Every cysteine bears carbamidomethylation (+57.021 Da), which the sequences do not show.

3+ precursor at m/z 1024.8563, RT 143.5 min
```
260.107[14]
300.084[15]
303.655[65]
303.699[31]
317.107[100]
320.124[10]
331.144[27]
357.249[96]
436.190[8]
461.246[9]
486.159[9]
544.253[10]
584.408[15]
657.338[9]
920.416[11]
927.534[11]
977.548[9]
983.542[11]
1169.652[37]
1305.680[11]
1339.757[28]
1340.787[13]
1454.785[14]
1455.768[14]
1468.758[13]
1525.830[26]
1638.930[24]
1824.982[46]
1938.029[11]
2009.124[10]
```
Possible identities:
1. SNDFGAGGVCVAIGELADGLEIDLDKVPLK	fairly high
Elemental formula: C134H218N34O46S; Monoisotopic mass: 3071.5485 Da; Intensity explained: 68%; Source protein: Phosphoribosylformylglycinamidine synthase (IGS65_007835, A0AAX1K1G7); Position in protein: 505-534; Observed mass: 3071.547 Da
Assignments: 260.11 = int VC, 300.08 = b3-17, 317.11 = b3, 320.12 = int DFG, 331.14 = int CVA, 357.25 = y3, 584.41 = y5, 927.53 = y8, 1169.65 = y10, 1339.76 = y12, 1454.79 = y13, 1525.83 = y14, 1638.93 = y15, 1824.98 = y17, 1938.03 = y18, 2009.12 = y19

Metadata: Organism(s): Streptococcus mutans serotype C. Digestion protease: trypsin. Recorded on Q Exactive HF.